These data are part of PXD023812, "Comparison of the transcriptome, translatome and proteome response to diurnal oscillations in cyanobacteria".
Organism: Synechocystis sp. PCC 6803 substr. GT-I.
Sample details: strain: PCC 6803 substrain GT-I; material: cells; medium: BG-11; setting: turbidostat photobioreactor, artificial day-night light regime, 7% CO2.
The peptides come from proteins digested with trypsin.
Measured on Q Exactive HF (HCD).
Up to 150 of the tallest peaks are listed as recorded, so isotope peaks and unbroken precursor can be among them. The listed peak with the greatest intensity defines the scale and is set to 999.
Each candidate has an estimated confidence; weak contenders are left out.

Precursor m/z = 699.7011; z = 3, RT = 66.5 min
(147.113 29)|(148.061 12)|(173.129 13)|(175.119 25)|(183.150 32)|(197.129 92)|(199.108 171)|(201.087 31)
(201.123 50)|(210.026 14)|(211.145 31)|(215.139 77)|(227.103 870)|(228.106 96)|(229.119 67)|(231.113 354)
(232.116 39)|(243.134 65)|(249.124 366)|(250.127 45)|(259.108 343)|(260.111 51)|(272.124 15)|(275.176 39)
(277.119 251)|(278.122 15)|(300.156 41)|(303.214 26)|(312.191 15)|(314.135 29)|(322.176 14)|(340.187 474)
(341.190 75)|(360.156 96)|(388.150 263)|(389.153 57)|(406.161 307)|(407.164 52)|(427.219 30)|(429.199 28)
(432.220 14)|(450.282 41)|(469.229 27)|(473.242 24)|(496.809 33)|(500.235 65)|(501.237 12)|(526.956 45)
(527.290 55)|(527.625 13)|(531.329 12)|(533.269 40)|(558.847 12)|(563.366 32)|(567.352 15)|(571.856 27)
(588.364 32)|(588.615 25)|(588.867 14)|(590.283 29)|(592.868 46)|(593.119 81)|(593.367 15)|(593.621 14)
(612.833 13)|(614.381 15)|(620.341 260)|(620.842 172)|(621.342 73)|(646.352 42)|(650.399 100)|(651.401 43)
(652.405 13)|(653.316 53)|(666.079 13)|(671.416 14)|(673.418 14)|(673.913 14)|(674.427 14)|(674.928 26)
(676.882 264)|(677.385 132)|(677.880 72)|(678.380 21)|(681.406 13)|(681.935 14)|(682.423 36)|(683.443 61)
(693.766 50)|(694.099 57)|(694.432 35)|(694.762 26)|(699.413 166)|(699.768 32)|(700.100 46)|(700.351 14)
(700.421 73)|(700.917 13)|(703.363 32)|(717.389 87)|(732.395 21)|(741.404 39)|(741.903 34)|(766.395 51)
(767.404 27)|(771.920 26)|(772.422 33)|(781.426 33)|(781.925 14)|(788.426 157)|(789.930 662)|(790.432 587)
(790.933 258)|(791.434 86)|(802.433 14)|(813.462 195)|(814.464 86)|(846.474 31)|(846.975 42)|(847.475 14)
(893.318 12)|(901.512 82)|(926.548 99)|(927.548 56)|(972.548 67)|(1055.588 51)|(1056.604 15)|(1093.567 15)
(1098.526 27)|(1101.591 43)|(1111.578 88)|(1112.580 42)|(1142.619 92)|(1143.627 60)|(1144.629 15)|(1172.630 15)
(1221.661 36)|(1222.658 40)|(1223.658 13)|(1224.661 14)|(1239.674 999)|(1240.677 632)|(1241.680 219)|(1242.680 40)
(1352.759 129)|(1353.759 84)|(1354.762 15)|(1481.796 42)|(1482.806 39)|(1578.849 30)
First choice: EFEIPELPSEIYSIFRK
Confidence: confident, 99%
Modified residues: none | Calculated monoisotopic mass: 2096.0830 Da | Precursor mass error: -0.7 ppm | Share of listed intensity explained: 75% | Bond coverage: 15 of 16 | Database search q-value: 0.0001 | Species: Synechocystis sp. | Neutral mass: 2096.081 Da | Residues the ladder does not order: E1-F2
Ions assigned:
147.113: y1
173.129: SI-28 internal
183.150: IP-28 internal
199.108: PE-28 internal
201.123: SI internal
211.145: IP internal
215.139: EI-28 internal
227.103: PE internal
228.106: PE internal M+1
243.134: EI internal
249.124: a2
250.127: a2 M+1
259.108: b2-18
260.111: b2-18 M+1
277.119: b2
278.122: b2 M+1
303.214: y2
314.135: PSE internal
322.176: EIP-18 internal
340.187: EIP internal
341.190: EIP internal M+1
388.150: b3-18
389.153: b3-18 M+1
406.161: b3
407.164: b3 M+1
427.219: ELPS internal
450.282: y3
469.229: EIPE internal
563.366: y4
590.283: PSEIY internal
620.341: y10(2+)
620.842: y10(2+) M+1
621.342: y10(2+) M+2
650.399: y5
651.401: y5 M+1
652.405: y5 M+2
653.316: PELPSE internal
676.882: y11(2+)
677.385: y11(2+) M+1
732.395: y12-18(2+)
741.404: y12(2+)
741.903: y12(2+) M+1
789.930: y13(2+)
790.432: y13(2+) M+1
790.933: y13(2+) M+2
791.434: y13(2+) M+3
813.462: y6
814.464: y6 M+1
846.474: y14(2+)
846.975: y14(2+) M+1
847.475: y14(2+) M+2
926.548: y7
927.548: y7 M+1
1055.588: y8
1142.619: y9
1143.627: y9 M+1
1144.629: y9 M+2
1221.661: y10-18
1222.658: y10-17
1223.658: y10-17 M+1
1224.661: y10-17 M+2
1239.674: y10
1240.677: y10 M+1
1241.680: y10 M+2
1242.680: y10 M+3
1352.759: y11
1353.759: y11 M+1
1354.762: y11 M+2
1481.796: y12
1482.806: y12 M+1
1578.849: y13